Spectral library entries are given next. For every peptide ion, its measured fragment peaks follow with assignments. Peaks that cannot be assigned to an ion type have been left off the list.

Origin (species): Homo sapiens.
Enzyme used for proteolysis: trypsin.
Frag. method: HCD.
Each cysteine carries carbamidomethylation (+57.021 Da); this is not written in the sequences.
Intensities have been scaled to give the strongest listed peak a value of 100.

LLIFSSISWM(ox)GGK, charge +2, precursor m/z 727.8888
120.081[7] (imm. F)
199.180[59] (a(2)+)
227.175[100] (b(2)+)
261.157[24] (y(3)+)
340.259[12] (b(3)+)
408.190[13] (y(4)+)
530.269[7] (y(5)-CH4SO+)
594.273[8] (y(5)+)
617.305[11] (y(6)-CH4SO+)
681.298[26] (y(6)+)
881.411[15] (y(8)+)
904.457[30] (y(9)-CH4SO+)
968.449[43] (y(9)+)
1051.517[13] (y(10)-CH4SO+)
1115.517[52] (y(10)+)
How sure: very strong, 99%

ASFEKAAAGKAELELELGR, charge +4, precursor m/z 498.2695
102.055[30] (imm. E)
120.081[100] (imm. F)
131.081[18] (a(2)+)
158.092[14] (y(1)-NH3+)
159.077[16] (b(2)+)
175.119[45] (y(1)+)
215.115[10] (y(2)-NH3+)
232.140[26] (y(2)+)
288.135[8] (b(3)-H2O+)
328.198[9] (y(3)-NH3+)
345.224[48] (y(3)+)
456.256[11] (y(4)-H2O+)
474.268[45] (y(4)+)
587.351[29] (y(5)+)
634.320[7] (b(6)+)
716.392[12] (y(6)+)
829.472[8] (y(7)+)
1029.554[10] (y(9)+)
How sure: very strong, 99%